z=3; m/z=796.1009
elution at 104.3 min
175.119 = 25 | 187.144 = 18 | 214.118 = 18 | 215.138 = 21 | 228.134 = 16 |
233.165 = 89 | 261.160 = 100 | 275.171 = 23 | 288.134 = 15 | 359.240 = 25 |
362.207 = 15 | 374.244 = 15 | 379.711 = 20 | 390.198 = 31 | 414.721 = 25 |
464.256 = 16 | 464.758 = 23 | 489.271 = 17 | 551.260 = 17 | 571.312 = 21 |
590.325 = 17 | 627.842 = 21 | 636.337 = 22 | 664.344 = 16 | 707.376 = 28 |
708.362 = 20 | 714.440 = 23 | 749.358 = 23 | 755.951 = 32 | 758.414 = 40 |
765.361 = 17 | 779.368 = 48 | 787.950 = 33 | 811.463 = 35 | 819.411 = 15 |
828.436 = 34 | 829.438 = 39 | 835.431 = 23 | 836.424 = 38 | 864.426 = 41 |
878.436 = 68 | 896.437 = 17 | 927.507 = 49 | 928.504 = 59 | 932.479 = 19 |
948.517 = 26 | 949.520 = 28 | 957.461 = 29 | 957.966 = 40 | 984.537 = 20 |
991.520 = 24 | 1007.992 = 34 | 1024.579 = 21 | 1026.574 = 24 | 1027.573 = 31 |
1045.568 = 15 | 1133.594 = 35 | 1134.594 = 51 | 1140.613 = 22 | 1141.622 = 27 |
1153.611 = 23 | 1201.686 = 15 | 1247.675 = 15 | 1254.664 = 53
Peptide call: PNRLEFAVVNLGQLQAFVDAGK
Estimated confidence: 99%
Modified residues: none | Molecular formula: C108H172N30O31 | Precursor error: +0.2 ppm | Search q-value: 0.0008 | From protein: Large ribosomal subunit protein uL15 (rplO, A1B047) | Position in protein: 68-89 | Taxon: Paracoccus denitrificans
Fragment matches: [(275.171, "y3"), (390.198, "y4"), (414.721, "b7²⁺"), (464.256, "b8²⁺"), (489.271, "y5"), (636.337, "y6"), (707.376, "y7"), (828.436, "b7"), (835.431, "y8"), (927.507, "b8"), (948.517, "y9"), (949.520, "b17²⁺"), (1026.574, "b9"), (1133.594, "y11"), (1140.613, "b10"), (1141.622, "b10 13C")]

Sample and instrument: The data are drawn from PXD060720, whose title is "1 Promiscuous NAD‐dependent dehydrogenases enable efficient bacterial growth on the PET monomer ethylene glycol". Sample from Paracoccus denitrificans SD1. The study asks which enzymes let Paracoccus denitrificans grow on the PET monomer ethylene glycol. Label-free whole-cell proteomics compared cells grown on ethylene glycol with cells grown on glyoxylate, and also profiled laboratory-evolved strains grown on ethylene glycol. The sample: material: cells. Proteins were subjected to digestion with trypsin. MS/MS on Orbitrap Exploris 480, fragmentation by HCD.